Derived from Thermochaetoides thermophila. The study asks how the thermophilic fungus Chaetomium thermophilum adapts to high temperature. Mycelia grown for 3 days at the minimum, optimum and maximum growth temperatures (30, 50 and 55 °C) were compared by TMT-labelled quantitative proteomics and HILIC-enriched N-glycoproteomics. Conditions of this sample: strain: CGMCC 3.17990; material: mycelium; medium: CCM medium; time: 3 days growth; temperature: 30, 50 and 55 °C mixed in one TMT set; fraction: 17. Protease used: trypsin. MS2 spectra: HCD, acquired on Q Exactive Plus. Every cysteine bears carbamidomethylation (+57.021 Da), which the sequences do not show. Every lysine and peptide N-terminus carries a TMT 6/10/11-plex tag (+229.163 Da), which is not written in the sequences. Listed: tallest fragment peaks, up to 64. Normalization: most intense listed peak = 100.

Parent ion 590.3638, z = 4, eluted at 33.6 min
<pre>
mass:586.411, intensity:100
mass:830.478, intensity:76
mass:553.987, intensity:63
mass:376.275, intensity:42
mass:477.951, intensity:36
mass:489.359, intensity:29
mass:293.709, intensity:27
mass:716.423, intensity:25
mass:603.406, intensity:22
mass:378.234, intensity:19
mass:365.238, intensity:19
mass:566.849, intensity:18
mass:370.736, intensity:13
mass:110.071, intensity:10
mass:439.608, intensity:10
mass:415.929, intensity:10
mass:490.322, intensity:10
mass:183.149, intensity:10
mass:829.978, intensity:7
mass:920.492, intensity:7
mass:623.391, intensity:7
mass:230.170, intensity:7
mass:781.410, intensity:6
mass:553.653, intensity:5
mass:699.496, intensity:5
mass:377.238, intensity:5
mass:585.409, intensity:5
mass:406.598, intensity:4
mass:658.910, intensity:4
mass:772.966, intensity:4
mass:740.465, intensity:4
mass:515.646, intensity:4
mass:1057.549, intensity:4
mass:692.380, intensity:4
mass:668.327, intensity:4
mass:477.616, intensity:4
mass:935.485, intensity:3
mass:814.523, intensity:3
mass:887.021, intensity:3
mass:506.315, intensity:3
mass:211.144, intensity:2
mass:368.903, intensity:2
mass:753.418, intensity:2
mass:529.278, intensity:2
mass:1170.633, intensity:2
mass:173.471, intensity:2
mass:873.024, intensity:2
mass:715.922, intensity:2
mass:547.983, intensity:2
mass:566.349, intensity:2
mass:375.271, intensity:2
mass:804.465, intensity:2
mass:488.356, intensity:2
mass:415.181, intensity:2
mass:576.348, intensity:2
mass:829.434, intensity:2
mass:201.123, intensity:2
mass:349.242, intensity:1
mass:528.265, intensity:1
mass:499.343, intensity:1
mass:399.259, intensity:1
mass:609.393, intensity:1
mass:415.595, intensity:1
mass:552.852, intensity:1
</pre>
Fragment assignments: 110.071 = H immonium, 183.149 = LP-CO internal, 211.144 = LP internal, 230.170 = tag ion, 293.709 = y3++, 376.275 = y1+, 489.359 = y2+, 553.653 = b10+++, 553.987 = b10+++ isotope, 586.411 = y3+, 699.496 = y4+, 829.978 = b10++, 830.478 = b10++ isotope
Top candidate: LWAHSSYKARLPLK isolated at M+1
How sure: 0.25
Also possible: LWAHSSYKAR(+0.98)LPLK (0.15)
Measured neutral mass: 2357.426 Da (M+1 peak)